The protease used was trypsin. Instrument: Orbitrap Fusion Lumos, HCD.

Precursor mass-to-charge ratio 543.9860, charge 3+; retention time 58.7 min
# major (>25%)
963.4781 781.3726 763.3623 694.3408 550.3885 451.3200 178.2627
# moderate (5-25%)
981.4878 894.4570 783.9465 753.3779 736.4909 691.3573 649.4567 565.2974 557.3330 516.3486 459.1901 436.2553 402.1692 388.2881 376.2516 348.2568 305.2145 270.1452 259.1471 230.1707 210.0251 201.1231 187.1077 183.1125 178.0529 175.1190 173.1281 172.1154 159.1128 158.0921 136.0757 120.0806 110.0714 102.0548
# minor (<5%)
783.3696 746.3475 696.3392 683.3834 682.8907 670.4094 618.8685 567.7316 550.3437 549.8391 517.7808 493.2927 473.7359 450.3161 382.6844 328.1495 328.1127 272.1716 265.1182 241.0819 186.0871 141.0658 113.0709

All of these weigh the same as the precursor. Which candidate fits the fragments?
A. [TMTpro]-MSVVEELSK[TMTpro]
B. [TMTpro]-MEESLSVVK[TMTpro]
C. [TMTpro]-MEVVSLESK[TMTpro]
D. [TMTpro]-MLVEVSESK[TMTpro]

B fits best.

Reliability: firm, 99%
Marked peaks: 102.0548 is immonium E, 159.1128 is int. SV-CO, 173.1281 is int. SL-CO, 183.1125 is int. SL-H2O, 187.1077 is int. SV, 201.1231 is int. SL, 305.2145 is whole tag, 436.2553 is b1, 451.3200 is y1, 550.3885 is y2, 565.2974 is b2, 649.4567 is y3, 694.3408 is b3, 736.4909 is y4, 753.3779 is a4, 763.3623 is b4-H2O, 781.3726 is b4, 894.4570 is b5, 963.4781 is b6-H2O, 981.4878 is b6